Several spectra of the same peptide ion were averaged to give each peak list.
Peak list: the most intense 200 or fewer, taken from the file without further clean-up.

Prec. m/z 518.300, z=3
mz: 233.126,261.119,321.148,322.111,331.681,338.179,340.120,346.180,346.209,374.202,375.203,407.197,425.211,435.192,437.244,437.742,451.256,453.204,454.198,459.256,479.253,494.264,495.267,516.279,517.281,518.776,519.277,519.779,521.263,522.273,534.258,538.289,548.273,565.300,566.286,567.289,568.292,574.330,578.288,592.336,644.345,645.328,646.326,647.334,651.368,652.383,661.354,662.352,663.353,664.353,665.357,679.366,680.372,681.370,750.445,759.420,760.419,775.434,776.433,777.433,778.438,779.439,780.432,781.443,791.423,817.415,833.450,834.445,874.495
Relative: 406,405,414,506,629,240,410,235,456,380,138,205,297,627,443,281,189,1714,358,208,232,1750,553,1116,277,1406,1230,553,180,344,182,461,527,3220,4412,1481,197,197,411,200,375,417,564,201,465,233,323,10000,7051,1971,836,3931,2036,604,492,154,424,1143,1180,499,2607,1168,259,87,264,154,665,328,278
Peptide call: DHSLLLVLPAGVYR
Conf.: confident, 99%
Other possibilities: none
Elemental formula: C72H117N19O19; Backbone bonds with an ion: 10 of 13
Explained peaks:
mz,ion
662.35,y(6)
663.35,y(6) isotope
566.29,b(5)
679.37,b(6)
565.30,y(5)
778.44,b(7)
680.37,b(6) isotope
664.35,y(6) 2nd isotope
494.26,y(4)
453.20,b(4)
567.29,b(5) isotope
779.44,b(7) isotope
775.43,y(7)
665.36,y(6) 3rd isotope
331.68,y(6)++
435.19,b(4)-H2O
681.37,b(6) 2nd isotope
495.27,y(4) isotope
548.27,b(5)-H2O
322.11,b(3)-H2O
750.45,a(7)
651.37,a(6)
538.29,a(5)
437.24,y(3)
760.42,b(7)-H2O
645.33,y(6)-NH3
321.15,y(2)-NH3
340.12,b(3)
661.35,b(6)-H2O
425.21,a(4)
874.50,y(8)
780.43,b(7) 2nd isotope
338.18,y(2)
568.29,b(5) 2nd isotope
451.26,internal HSLL
781.44,b(7) 3rd isotope

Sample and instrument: Species sampled: Zea mays. Tandem mass spectra were obtained by CID.